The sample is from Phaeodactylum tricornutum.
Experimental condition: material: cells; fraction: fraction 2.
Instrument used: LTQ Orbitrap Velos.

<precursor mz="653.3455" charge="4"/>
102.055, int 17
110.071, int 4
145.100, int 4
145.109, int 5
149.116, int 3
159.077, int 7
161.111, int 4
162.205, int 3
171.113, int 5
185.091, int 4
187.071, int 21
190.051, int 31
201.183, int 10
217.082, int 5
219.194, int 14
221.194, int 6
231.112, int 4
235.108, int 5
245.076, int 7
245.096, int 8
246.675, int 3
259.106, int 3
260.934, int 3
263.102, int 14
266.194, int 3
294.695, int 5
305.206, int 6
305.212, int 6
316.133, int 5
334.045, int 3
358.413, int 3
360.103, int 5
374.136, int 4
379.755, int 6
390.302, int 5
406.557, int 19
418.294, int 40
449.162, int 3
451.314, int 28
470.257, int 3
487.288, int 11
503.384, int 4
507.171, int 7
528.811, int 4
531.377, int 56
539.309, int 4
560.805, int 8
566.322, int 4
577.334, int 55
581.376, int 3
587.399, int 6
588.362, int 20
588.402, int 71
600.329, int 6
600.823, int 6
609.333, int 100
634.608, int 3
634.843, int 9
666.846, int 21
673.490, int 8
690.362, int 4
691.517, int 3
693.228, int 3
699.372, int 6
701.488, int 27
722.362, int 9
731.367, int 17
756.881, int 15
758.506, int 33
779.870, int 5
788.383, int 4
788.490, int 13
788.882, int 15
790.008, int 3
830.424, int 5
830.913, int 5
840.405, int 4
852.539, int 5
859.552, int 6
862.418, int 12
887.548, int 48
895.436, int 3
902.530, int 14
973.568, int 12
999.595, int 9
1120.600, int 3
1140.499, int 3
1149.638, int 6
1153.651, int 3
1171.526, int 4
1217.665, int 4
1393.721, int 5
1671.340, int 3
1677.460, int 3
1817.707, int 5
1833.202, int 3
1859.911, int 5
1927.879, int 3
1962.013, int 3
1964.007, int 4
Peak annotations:
y1	451.314
y2(2+)	294.695
y4	788.490
y5	902.530
y6	973.568
y6(2+)	487.288
y7	1120.600
y7(2+)	560.805
y8	1217.665
y8(2+)	609.333
y8(3+)	406.557
y9(2+)	666.846
y10(2+)	731.367
y11(2+)	788.882
y12(2+)	862.418
b1	418.294
b2	531.377
b3	588.402
b4	701.488
b5	758.506
b6	887.548
b8	1149.638
b10	1393.721
y7-CH4SO(2+)	528.811
y8-CH4SO	1153.651
y8-CH4SO(2+)	577.334
y8-H2O(2+)	600.329
y8-NH3(2+)	600.823
y9-CH4SO(2+)	634.843
y10-CH4SO(2+)	699.372
y10-H2O(2+)	722.362
y11-CH4SO(2+)	756.881
y11-H2O(2+)	779.870
y12-CH4SO(2+)	830.424
a1	390.302
a2	503.384
a4	673.490
a6	859.552
internal-GE-CO	159.077
internal-LG	171.113
internal-GE	187.071
internal-DE-CO	217.082
internal-FD-CO	235.108
internal-DE	245.076
internal-PM(+15.99)	245.096
internal-FD	263.102
internal-PM(+15.99)A	316.133
internal-DED	360.103
internal-GEFD	449.162
internal-FDED	507.171
Imm-E	102.055
Imm-H	110.071
tag ion	305.212
y12-CH4SO(2+) iso1	830.913
Best hit: (+304.21)-LLGLGEFDEDPM(+15.99)ANSLHK(+304.21)
How sure: 98%
PTMs: an iTRAQ 8-plex tag on the N-terminus, oxidation on M12 and an iTRAQ 8-plex tag on K18; Chemical formula: C101[13C]14H184N28[15N]2O36S; Theoretical neutral mass: 2609.3621 Da; Residues whose order the peaks leave open: S15-L16